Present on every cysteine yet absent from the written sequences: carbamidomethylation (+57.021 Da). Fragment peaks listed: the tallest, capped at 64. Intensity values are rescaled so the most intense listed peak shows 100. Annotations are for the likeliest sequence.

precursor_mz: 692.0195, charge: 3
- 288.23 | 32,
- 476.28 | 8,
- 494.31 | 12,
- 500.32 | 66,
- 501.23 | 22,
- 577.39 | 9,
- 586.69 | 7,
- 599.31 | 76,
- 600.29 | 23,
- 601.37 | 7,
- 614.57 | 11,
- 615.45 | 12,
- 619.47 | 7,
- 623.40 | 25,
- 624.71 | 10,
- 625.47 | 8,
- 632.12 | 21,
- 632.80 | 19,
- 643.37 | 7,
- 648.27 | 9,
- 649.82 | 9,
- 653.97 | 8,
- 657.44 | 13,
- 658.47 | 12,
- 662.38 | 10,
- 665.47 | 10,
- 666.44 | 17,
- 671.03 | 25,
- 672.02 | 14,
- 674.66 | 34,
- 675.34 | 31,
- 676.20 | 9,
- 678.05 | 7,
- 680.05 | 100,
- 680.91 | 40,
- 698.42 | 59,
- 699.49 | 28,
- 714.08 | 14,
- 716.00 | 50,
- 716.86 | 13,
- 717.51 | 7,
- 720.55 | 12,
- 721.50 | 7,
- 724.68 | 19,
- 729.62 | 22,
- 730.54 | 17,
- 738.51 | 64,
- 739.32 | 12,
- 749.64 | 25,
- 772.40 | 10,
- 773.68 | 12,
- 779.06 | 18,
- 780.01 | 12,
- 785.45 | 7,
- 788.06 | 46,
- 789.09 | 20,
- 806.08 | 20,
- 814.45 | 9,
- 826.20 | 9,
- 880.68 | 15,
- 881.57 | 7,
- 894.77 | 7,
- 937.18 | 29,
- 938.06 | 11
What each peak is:
288.23,y2
500.32,y4
501.23,y4 13C
577.39,b6
599.31,y5
600.29,y5 13C
648.27,b7
680.05,b13-H2O++
698.42,y6
699.49,y6 13C
714.08,y12++
738.51,b14++
749.64,y13++
788.06,b15++
806.08,y14++
Putative peptide: GMSSTLAEKEDNIVVPDLR
ID confidence: 0.99
Close rivals: nothing close
Modifications: none | Formula: C87H148N24O32S | Bonds covered: 7 of 18 | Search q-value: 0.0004

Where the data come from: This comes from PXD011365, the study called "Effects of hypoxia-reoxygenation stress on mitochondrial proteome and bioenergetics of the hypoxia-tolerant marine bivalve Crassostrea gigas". Sampled organism(s): Magallana gigas. Recorded for this sample: material: gill mitochondria; extract: phosphoprotein-enriched mitochondrial proteins. Enzyme: trypsin. Expect fragment mass errors of up to 0.5 m/z.